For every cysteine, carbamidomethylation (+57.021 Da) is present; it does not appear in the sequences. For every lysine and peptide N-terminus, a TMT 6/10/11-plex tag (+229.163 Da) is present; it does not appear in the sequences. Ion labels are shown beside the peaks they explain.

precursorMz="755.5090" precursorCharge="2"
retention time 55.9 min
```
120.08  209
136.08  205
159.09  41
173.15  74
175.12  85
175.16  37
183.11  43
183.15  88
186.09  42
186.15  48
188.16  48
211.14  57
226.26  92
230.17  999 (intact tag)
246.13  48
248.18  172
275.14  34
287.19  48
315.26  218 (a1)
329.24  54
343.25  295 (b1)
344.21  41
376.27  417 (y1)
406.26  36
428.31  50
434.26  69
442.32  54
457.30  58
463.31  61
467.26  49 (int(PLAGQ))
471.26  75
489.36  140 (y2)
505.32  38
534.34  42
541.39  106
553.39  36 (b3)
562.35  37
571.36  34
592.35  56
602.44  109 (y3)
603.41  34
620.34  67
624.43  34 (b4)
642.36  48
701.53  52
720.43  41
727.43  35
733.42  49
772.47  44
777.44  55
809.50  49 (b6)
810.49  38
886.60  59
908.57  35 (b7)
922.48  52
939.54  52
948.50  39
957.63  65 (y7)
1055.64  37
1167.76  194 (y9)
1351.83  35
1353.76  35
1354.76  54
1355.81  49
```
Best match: LPLAGQVLLK (prob. 0.99)
Molecular formula: C66[13C]8H130N14[15N]2O16
Explained intensity: 46%
Cleavages seen: 7 of 9
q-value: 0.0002
From protein: Insulin-like growth factor 2 mRNA-binding protein 2 (IGF2BP2, Q9Y6M1)
Position in protein: 28-37
Organism: Homo sapiens
Precursor neutral mass: 1509.003 Da
Order not shown by the fragments: P2-L3, G5-Q6

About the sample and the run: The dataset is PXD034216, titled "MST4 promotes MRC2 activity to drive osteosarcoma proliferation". Source species: Homo sapiens. Experimental condition: strain: SaOS-2; material: osteosarcoma cells; tmt mix: MST4 overexpression and empty vector control, three replicates each. The peptides come from proteins digested with trypsin. The instrument in this experiment was Orbitrap Fusion; ions were fragmented by HCD.